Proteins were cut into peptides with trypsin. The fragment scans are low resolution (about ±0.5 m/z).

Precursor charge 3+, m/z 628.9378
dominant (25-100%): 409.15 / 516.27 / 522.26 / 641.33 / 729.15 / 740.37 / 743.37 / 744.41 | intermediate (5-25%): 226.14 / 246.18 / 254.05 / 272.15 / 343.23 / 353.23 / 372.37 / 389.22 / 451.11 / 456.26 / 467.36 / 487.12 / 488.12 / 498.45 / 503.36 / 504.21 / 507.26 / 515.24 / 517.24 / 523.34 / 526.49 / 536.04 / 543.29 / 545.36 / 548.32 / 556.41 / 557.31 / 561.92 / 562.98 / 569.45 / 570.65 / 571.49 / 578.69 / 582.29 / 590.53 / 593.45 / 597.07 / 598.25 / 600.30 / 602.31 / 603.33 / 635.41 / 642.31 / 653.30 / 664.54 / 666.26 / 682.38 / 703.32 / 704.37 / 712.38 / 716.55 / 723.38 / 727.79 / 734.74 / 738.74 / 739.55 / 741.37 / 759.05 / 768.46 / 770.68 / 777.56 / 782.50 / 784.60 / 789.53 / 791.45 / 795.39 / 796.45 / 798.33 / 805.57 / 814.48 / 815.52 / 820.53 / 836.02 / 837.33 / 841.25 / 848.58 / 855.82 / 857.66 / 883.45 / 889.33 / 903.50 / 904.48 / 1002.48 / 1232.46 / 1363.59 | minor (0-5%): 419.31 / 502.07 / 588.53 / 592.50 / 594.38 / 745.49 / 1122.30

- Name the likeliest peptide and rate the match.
  * YYC(cam)ELC(cam)LDDMLYAR | 99%

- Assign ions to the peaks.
  y2 246.18
y3 409.15
b3 487.12
y4-H2O 504.21
y4 522.26
y4 isotope 523.34
y9++ 578.69
b4-H2O 598.25
y5 653.30
b10++ 682.38
b5 729.15
b11++ 738.74
y6 768.46
b13++ 855.82
y7 883.45
b6 889.33
b7 1002.48
b9 1232.46
b10 1363.59

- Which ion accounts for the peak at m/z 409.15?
  At m/z 409.15: y3, corresponding to the last 3 residues (YAR), charge 1+.

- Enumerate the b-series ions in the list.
  b3, b5, b6, b7, b9, b10, b11 and b13.